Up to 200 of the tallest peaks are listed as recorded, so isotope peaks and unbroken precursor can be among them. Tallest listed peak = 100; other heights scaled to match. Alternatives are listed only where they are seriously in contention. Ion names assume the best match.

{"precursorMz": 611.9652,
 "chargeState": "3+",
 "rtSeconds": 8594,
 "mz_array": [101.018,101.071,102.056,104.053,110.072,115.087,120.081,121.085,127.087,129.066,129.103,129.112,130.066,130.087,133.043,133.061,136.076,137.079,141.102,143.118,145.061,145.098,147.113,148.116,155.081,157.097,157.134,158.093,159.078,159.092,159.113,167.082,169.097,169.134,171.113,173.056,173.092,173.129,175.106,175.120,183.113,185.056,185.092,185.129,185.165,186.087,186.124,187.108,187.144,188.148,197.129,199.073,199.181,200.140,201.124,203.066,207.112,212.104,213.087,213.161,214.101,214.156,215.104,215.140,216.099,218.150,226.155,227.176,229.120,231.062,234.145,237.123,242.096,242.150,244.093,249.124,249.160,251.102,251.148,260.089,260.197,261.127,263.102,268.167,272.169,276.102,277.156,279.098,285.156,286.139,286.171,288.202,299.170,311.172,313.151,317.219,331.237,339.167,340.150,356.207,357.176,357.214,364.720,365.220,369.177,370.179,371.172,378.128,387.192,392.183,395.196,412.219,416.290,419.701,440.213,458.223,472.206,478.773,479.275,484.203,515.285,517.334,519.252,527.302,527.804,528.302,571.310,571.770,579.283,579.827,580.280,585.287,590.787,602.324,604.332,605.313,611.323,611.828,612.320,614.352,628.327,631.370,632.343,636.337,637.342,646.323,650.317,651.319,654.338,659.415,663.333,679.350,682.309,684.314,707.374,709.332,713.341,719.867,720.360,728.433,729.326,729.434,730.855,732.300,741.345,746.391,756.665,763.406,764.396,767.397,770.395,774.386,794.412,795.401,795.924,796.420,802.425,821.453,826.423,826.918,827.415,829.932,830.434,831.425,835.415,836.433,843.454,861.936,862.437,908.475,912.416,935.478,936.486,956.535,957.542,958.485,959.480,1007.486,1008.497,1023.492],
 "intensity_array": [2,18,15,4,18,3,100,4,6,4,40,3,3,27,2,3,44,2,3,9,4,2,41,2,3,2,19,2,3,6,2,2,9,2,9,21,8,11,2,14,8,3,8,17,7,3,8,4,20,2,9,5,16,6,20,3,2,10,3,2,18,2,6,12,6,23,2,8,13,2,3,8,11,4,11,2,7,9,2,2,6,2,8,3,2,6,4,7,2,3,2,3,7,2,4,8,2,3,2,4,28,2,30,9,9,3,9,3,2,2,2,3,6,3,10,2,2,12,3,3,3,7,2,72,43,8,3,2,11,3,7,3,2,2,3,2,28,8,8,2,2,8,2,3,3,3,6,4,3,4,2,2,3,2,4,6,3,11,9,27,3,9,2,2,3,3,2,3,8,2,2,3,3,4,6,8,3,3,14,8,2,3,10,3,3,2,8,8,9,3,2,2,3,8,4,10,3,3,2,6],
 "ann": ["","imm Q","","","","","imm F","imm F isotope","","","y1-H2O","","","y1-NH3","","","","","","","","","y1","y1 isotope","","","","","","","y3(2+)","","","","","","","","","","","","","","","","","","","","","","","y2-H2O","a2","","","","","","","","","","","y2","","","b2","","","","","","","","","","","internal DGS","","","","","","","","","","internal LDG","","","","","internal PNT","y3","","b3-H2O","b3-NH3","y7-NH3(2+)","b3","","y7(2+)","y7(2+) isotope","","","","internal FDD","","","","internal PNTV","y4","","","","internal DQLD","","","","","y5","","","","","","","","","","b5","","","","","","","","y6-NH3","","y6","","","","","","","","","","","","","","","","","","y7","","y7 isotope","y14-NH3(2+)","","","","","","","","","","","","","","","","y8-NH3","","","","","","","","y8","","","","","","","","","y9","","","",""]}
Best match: LDQLDGSFDDPNTVVAK 90%
Molecular formula: C79H124N20O30 | Precursor mass error: -3.0 ppm | Source protein: Protein Hook homolog 1 (HOOK1, Q9UJC3) | Residues: 229-245 | Neutral mass: 1832.874 Da | Stretches of unproven order: L1-D2, L4-D5, G6-F8

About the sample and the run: This one is from Homo sapiens. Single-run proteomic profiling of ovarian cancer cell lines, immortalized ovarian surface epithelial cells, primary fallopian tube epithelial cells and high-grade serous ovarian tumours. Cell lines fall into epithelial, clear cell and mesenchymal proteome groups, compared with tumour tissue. The sample: material: cell line; strain: IGROV1CP. The digest was prepared with trypsin. Precursors were fragmented using HCD.